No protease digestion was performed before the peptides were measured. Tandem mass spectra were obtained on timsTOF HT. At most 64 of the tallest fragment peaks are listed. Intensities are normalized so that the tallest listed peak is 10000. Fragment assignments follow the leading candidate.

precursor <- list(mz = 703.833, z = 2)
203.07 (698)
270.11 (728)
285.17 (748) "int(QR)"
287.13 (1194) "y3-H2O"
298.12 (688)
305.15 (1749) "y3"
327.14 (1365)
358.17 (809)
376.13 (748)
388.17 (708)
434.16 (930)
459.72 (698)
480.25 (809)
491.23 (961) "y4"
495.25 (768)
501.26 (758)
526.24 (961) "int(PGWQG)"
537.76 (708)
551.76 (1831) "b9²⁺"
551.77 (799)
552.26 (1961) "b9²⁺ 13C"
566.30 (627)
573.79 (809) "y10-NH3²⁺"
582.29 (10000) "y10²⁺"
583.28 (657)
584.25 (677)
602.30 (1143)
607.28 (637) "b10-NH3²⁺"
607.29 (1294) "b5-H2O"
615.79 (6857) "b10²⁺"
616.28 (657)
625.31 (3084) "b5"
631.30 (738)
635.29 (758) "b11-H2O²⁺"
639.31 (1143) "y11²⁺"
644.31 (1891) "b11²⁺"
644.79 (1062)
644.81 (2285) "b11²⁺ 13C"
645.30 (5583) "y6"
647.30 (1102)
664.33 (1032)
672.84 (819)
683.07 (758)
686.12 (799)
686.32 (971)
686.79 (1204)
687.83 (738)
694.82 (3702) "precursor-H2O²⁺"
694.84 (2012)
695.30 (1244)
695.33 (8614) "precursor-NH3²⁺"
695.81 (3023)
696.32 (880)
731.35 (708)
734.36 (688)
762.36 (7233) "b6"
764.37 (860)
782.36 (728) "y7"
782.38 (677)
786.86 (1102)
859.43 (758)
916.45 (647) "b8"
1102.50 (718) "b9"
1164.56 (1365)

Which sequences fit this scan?
ENPQRHPGWQGT
Confidence in the match: 99%

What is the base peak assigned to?
The peak at m/z 582.29 comes from y10²⁺, that is, the last 10 residues (PQRHPGWQGT), charge 2+.

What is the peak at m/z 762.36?
The ion observed at m/z 762.36 is b6. It represents the first 6 residues (ENPQRH), charge 1+.

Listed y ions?
y3, y4, y6, y7, y10 and y11.

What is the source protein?
Bile salt-activated lipase (Cel, Q64285), residues 63 to 74.